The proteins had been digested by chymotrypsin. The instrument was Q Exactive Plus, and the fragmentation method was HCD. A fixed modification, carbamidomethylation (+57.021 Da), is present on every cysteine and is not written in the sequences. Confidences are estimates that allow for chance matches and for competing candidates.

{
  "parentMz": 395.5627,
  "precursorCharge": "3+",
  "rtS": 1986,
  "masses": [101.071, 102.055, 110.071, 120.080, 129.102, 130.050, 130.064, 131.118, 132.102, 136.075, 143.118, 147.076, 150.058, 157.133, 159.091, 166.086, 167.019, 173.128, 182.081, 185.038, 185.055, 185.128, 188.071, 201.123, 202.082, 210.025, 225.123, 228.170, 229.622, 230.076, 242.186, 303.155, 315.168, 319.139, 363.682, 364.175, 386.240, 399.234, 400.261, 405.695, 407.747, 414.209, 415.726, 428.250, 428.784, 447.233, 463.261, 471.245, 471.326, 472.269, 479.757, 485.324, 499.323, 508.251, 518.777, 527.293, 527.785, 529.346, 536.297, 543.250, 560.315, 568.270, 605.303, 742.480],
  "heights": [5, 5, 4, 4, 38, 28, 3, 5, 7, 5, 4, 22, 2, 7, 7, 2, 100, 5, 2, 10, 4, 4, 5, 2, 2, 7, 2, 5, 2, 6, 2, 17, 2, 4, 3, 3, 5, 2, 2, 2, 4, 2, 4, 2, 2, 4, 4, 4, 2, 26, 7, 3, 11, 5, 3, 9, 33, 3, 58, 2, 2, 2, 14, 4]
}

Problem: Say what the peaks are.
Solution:
101.071,immonium Q
102.055,immonium E
132.102,y1+
225.123,b2-NH3+
399.234,y6-NH3++
407.747,y6++
414.209,int QER
463.261,y7-H2O++
472.269,y7++
518.777,b8-NH3++
527.293,b4+
527.785,y8-NH3++
529.346,y4+
536.297,y8++
543.250,int QERE

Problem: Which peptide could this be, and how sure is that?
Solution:
1. LQEREQRLL	99%

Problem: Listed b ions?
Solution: b4.

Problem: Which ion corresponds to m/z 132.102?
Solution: What appears at m/z 132.102 is y1+, namely the last residue (L), charge 1+.

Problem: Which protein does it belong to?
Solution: Mitochondrial adenyl nucleotide antiporter SLC25A23 (SLC25A23, Q9BV35), residues 75 to 83.